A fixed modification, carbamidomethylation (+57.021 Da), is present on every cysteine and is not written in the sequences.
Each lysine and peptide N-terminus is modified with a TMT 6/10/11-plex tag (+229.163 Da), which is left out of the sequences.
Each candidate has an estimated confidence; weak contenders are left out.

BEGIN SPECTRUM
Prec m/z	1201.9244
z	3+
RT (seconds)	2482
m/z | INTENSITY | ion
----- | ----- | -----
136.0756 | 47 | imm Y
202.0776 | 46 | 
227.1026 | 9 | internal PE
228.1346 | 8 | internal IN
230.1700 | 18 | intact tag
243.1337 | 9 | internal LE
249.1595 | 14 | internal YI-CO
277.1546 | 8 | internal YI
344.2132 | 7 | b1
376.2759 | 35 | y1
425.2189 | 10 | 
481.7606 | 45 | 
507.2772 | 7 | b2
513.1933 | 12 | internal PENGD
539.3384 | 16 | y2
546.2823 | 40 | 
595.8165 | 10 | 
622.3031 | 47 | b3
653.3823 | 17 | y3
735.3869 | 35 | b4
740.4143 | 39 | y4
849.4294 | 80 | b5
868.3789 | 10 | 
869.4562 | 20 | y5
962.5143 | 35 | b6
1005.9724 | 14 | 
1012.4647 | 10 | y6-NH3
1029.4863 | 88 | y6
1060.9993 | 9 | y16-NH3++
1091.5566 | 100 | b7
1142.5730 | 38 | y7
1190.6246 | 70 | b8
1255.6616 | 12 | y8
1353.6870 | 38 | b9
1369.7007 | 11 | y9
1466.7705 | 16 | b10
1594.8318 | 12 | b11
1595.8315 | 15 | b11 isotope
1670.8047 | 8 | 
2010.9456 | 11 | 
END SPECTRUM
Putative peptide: NYDINLEVYIQPENGDQNLICESNYK (confident, 99%)
Elemental formula: C152[13C]8H245N37[15N]2O53S
Theoretical neutral mass: 3602.7605 Da
Backbone bonds with an ion: 20 of 25
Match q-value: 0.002
Source protein: fumarylacetoacetase (fahA, A0A5R9PT98)
Neutral mass: 3602.751 Da

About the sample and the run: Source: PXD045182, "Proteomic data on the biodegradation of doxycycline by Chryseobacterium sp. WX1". The sample analysed here came from Chryseobacterium sp. P567. Sample details: strain: WX1; material: cells; time: 24 h; medium: doxycycline degradation medium. Proteolytic enzyme: trypsin. Spectra were recorded on Orbitrap Exploris 480 using HCD fragmentation.